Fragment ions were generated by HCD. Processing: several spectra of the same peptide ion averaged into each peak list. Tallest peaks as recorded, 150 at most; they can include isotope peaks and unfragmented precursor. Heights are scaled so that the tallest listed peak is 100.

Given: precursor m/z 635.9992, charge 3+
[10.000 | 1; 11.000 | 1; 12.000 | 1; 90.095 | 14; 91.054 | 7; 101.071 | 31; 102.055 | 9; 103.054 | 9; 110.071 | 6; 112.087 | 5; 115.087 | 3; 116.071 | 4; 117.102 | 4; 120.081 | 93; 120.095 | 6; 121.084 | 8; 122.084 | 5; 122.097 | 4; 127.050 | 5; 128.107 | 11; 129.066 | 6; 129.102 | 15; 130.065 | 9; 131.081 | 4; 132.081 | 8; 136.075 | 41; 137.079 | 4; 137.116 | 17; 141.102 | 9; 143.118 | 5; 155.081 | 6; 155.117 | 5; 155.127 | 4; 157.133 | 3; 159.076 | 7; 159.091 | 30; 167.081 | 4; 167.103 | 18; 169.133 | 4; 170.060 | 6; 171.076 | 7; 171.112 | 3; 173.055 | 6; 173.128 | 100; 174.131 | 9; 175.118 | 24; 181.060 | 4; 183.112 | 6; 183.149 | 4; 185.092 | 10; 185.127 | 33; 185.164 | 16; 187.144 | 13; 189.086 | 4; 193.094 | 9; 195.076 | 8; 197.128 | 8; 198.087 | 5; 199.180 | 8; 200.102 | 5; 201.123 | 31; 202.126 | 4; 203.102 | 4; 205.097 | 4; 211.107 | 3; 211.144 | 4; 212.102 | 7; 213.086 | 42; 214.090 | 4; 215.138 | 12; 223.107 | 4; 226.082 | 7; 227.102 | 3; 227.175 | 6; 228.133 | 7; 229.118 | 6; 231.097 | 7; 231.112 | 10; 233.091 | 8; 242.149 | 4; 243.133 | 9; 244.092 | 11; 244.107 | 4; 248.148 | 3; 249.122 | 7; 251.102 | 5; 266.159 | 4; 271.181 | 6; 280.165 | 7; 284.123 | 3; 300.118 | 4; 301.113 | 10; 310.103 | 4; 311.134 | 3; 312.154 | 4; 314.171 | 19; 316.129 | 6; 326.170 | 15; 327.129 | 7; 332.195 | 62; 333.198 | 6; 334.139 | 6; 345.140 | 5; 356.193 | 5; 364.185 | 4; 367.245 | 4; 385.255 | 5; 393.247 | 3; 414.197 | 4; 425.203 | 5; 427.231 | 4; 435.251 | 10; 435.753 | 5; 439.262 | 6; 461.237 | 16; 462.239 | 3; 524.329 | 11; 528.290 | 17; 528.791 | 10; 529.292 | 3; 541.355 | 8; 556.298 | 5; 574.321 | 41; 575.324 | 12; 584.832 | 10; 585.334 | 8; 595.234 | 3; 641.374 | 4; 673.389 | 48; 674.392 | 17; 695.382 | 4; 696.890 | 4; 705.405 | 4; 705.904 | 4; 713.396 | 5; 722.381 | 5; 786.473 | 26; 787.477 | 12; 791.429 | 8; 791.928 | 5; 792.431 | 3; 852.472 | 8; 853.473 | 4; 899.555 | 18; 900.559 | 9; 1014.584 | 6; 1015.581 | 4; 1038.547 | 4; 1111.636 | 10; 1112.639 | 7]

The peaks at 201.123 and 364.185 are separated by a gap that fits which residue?
That is a gap of 163.062, so it matches tyrosine (Y) (residue mass 163.063).

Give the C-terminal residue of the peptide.
Arginine, R.

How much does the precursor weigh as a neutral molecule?
1904.976 Da = 3 × (m/z − 1.00728).

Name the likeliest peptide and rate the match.
  TVYSTENPDLLVLEFR(+10.01) 0.99

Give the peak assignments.
immonium E 102.055
immonium F 120.081
immonium F iso1 121.084
immonium Y 136.075
immonium Y iso1 137.079
internal ST-H2O 171.076
a2 173.128
a2 iso1 174.131
b2-H2O 183.112
internal PD-CO 185.092
y1 185.127
internal ST 189.086
internal LL-CO 199.180
b2 201.123
b2 iso1 202.126
internal TE-CO 203.102
internal NP 212.102
internal PD 213.086
internal PD iso1 214.090
internal LE-CO 215.138
internal YS-CO 223.107
internal EN-H2O 226.082
internal LL 227.175
internal DL 229.118
internal TE 231.097
internal YS-H2O 233.091
internal LE 243.133
internal EN 244.092
internal YS 251.102
internal PDL 326.170
internal NPD 327.129
y2 332.195
y2 iso1 333.198
internal TEN 345.140
b3 364.185
y3 461.237
y3 iso1 462.239
y4 574.321
y4 iso1 575.324
y5 673.389
y5 iso1 674.392
y6 786.473
y6 iso1 787.477
y7 899.555
y7 iso1 900.559
y8 1014.584
y8 iso1 1015.581
y9 1111.636
y9 iso1 1112.639